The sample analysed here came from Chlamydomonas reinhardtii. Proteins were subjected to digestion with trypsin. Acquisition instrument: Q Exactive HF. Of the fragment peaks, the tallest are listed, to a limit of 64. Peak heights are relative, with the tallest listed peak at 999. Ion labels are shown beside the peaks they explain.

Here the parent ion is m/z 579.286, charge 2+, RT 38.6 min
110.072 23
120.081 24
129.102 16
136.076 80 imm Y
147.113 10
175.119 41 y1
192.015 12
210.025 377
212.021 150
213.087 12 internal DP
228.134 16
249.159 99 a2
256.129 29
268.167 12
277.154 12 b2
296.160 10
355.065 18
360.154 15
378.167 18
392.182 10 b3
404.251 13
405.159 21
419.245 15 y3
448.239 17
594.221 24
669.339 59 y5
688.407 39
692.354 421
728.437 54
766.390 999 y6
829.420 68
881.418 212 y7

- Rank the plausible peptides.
  YIDPSYMIR (0.99)

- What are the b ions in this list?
  b2 and b3.

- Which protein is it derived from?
  Phosphofructokinase domain-containing protein (CHLRE_06g262900v5, A8HX70), residues 447 to 455; the same sequence is also encoded elsewhere (other genes: 1).

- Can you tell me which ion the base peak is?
  m/z 766.390 corresponds to y6, i.e. the last 6 residues (PSYMIR), charge 1+.